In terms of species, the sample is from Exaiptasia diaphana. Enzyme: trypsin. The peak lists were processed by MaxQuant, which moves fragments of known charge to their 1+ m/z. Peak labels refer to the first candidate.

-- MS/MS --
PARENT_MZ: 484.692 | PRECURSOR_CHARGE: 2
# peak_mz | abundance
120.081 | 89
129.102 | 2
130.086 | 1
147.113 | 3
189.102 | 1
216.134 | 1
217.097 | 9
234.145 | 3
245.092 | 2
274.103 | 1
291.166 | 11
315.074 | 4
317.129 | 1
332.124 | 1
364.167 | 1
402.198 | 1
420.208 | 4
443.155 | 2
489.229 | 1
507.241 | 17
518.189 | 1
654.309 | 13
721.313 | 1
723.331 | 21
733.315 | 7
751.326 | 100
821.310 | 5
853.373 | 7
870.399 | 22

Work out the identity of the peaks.
147.113 y1+ +K, 234.145 y2+ +S, 291.166 y3+ +G, 420.208 y4+ +E, 507.241 y5+ +S, 654.309 y6+ +F, 821.310 y7+ +S[Phospho], 315.074 b2+ +FS[Phospho], 129.102 y1-H2O+, 130.086 y1-NH3+, 216.134 y2-H2O+, 402.198 y4-H2O+, 489.229 y5-H2O+, 723.331 y7-H3PO4+, 217.097 b2-H3PO4+, 364.167 b3-H3PO4+, 274.103 int(SEG), 120.081 imm(F)

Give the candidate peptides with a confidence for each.
FS[Phospho]FSEGSK
Confidence: 0.99

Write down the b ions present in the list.
b2.

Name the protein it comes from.
Unconventional myosin-XV (A0A913XDV1), residues 1218 to 1225; it is shared, with other genes numbering 2.

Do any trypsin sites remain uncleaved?
None present.

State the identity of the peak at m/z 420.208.
It is y4+ at m/z 420.208: the last 4 residues (EGSK), charge 1+.